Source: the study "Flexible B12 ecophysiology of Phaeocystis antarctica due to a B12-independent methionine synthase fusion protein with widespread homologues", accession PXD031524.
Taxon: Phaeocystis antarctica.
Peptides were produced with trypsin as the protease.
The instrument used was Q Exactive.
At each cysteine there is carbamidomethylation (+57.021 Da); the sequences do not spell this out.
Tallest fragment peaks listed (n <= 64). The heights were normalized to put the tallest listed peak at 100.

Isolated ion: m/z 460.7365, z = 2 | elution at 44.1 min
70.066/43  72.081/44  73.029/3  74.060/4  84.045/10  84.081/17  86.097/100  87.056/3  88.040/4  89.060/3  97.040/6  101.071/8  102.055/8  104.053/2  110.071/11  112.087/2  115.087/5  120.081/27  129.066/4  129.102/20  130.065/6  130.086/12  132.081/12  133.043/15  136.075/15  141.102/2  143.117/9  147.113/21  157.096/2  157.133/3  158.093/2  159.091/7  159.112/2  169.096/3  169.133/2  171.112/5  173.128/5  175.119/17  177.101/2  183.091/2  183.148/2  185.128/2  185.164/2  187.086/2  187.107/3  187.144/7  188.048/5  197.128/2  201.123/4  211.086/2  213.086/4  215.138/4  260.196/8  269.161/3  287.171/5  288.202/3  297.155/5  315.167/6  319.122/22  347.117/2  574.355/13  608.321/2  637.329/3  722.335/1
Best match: CWGGSIIK
Match confidence: more likely than not
Alternatives: nothing close
Neutral mass: 919.458 Da
Ion assignments: 147.11: y1 | 260.20: y2 | 574.36: y6 | 347.12: b2 | 129.10: y1-18 | 130.09: y1-17 | 133.04: a1 | 319.12: a2 | 315.17: GGSI internal | 84.08: immonium K-17 | 86.10: immonium L/I | 159.09: immonium W